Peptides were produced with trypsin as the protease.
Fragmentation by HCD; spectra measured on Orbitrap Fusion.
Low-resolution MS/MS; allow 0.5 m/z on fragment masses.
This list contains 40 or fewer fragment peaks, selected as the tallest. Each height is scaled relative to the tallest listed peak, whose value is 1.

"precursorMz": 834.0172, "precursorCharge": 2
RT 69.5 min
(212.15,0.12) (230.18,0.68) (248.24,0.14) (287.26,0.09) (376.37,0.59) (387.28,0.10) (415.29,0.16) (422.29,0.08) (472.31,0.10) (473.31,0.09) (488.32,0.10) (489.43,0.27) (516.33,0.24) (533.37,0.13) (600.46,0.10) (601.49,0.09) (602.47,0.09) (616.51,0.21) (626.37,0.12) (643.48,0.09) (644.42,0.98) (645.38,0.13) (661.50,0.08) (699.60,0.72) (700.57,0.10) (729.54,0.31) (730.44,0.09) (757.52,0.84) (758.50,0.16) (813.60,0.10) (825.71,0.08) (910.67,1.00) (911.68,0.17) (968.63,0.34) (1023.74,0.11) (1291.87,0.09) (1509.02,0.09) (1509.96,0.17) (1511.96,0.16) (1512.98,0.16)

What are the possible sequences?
{"(tmt)-GQTQIPNPLLK(tmt)": 0.99}

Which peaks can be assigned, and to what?
- 910.67: y6
- 644.42: b4
- 757.52: b5
- 699.60: y4
- 376.37: y1
- 968.63: b7
- 729.54: a5
- 489.43: y2
- 516.33: b3
- 616.51: a4
- 911.68: y6 13C
- 415.29: b2
- 758.50: b5 13C
- 645.38: b4 13C
- 626.37: b4-H2O
- 1023.74: y7
- 387.28: a2
- 472.31: y2-NH3
- 813.60: y5
- 488.32: a3
- 700.57: y4 13C
- 287.26: b1
- 602.47: y3
- 1291.87: b10

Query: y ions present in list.
y1, y2, y3, y4, y5, y6 and y7.

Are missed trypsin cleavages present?
No, none.

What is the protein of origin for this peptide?
Transcription termination factor 4, mitochondrial (MTERF4, Q7Z6M4), residues 281 to 291.

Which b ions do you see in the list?
b1, b2, b3, b4, b5, b7 and b10.